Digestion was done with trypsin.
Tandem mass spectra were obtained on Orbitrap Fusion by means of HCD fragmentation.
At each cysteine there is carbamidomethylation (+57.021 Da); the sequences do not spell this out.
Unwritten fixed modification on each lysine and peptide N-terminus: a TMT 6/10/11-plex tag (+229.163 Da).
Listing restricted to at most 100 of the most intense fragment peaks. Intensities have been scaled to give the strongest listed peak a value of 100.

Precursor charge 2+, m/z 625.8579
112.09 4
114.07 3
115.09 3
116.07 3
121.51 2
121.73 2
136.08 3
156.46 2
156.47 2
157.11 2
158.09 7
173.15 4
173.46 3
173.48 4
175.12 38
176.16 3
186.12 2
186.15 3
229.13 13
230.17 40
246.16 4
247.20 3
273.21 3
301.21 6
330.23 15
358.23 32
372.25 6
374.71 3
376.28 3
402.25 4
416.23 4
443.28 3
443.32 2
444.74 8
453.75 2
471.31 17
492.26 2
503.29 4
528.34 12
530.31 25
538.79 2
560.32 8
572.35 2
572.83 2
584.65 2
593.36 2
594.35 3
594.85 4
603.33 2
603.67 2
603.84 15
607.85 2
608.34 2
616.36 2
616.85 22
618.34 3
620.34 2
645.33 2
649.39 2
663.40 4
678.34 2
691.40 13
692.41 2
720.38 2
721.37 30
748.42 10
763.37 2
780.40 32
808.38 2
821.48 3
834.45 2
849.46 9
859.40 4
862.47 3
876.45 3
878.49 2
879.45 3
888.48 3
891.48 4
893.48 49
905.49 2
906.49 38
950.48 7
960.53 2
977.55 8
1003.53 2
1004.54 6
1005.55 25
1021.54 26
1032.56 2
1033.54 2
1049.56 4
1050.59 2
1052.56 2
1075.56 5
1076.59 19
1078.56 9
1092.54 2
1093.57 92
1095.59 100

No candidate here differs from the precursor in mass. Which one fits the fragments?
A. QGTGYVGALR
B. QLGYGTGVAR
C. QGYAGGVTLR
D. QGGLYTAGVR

Chosen: B (QLGYGTGVAR).

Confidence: very high
Peak identities: 112.09 imm(R-NH3), 136.08 imm(Y), 157.11 y1-H2O, 158.09 y1-NH3, 175.12 y1, 229.13 y2-NH3, 230.17 cleaved tag, 246.16 y2, 330.23 a1, 358.23 b1, 402.25 y4, 443.32 a2, 471.31 b2, 503.29 y5, 528.34 b3, 560.32 y6, 616.85 parent-H2O(2+), 663.40 a4, 691.40 b4, 748.42 b5, 763.37 y8-NH3, 780.40 y8, 821.48 a6, 849.46 b6, 876.45 y9-NH3, 888.48 b7-H2O, 893.48 y9, 906.49 b7, 1005.55 b8, 1076.59 b9